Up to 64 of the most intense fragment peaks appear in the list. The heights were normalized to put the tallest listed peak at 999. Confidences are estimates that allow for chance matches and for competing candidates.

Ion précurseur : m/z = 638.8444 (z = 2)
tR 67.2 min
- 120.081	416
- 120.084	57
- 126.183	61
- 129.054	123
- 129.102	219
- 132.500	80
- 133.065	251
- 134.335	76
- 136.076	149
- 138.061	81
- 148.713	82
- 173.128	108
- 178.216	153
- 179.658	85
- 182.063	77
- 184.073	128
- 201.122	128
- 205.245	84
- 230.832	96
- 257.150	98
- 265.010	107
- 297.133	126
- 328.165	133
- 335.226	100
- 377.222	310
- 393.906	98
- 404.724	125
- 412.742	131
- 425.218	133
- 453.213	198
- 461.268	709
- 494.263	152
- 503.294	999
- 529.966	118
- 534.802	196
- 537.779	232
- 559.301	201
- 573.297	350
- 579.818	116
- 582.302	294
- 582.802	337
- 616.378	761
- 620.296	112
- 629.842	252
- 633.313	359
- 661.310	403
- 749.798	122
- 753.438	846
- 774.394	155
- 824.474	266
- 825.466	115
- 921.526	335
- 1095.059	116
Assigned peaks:
F immonium	120.081
a3	328.165
y7^2	377.222
y8^2	412.742
a4	425.218
b4	453.213
y9^2	461.268
b9^2	494.263
y5	503.294
y10^2	534.802
b10^2	537.779
b11^2	573.297
y6	616.378
precursor-18^2	629.842
a6	633.313
b6	661.310
y7	753.438
b7	774.394
y8	824.474
y9	921.526
Putative peptide: [Gln->pyro-Glu]-QPFPAHIGRSAL (99%)
Error: +1.4 ppm; Share of listed intensity explained: 63%; Protein: ARF GTPase-activating protein GIT2 (GIT2, Q14161); Protein positions: 542-553; Organism: Homo sapiens; Neutral mass: 1275.674 Da; Stretches of unproven order: Q1-P2, G8-R9

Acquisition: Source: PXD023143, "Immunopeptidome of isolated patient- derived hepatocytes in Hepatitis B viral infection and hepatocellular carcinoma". The biological material was derived from Homo sapiens. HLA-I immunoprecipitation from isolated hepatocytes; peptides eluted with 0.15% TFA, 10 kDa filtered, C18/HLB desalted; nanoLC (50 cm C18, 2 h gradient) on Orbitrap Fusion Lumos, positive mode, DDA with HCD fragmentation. Conditions of this sample: extract: HLA-I bound peptides (immunoprecipitation). The peptides were analyzed without enzymatic digestion. The mass spectrometer used was Orbitrap Fusion Lumos, with HCD as the fragmentation method.